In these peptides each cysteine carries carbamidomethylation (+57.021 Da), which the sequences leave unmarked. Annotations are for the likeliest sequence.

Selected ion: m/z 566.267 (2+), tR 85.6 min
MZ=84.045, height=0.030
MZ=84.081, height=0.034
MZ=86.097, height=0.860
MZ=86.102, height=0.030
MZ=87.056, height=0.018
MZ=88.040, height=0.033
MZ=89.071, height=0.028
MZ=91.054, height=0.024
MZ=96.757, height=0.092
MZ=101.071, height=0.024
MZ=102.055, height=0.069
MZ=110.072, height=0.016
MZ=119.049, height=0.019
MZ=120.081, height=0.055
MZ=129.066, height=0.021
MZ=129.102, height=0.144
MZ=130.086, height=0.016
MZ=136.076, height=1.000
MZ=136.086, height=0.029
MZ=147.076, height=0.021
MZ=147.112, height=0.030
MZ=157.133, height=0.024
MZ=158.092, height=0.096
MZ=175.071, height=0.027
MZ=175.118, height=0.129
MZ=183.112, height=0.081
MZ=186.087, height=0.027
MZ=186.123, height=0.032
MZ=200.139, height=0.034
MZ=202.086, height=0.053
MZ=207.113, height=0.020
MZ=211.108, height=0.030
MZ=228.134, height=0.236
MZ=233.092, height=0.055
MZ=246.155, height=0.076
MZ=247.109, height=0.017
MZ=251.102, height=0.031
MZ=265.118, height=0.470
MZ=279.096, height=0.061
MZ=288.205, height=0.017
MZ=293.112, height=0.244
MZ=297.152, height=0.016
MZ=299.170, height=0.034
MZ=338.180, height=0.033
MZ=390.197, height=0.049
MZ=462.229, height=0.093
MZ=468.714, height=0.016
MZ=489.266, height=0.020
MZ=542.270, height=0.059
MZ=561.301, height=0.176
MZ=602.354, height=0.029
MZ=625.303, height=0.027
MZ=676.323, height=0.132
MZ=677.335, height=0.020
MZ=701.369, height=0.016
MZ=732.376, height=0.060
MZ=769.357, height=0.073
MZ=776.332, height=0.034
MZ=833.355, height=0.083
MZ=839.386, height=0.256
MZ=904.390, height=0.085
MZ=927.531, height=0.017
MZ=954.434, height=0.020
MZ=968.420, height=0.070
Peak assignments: 86.097 (imm L/I), 87.056 (imm N), 101.071 (int AG-CO), 120.081 (imm F), 129.066 (int AG), 136.076 (imm Y), 158.092 (y1-NH3), 175.118 (y1), 186.087 (int NA), 200.139 (a2), 211.108 (b2-NH3), 228.134 (b2), 299.170 (b3), 338.180 (y2), 542.270 (y4), 625.303 (y5-CH4SO), 769.357 (y7-CH4SO), 776.332 (y6), 833.355 (y7), 904.390 (y8), 954.434 (y9-CH4SO)
Proposed peptides:
* INAGSM(+15.99)GFYR (prob. 99%)
PTMs: oxidation on M6; Theoretical neutral mass: 1130.5179 Da; Bond coverage: 6 of 9; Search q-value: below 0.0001; Source protein: Aminopeptidase (TRIADDRAFT_63531, B3RHX6); Protein positions: 657-666; Residues the ladder does not order: I1-N2, S5-M6, G7-F8
Probable co-eluting peptide: YEYDVSEAR (2+), giving 246.155 (y2), 293.112 (b2), 462.229 (y4), 676.323 (y6), 839.386 (y7), 968.420 (y8)

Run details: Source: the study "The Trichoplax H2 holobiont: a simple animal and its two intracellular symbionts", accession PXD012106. The biological material was derived from Trichoplax sp. H2. Experimental condition: material: whole animals. The proteins underwent trypsin digestion. Fragmentation by HCD; spectra measured on Q Exactive.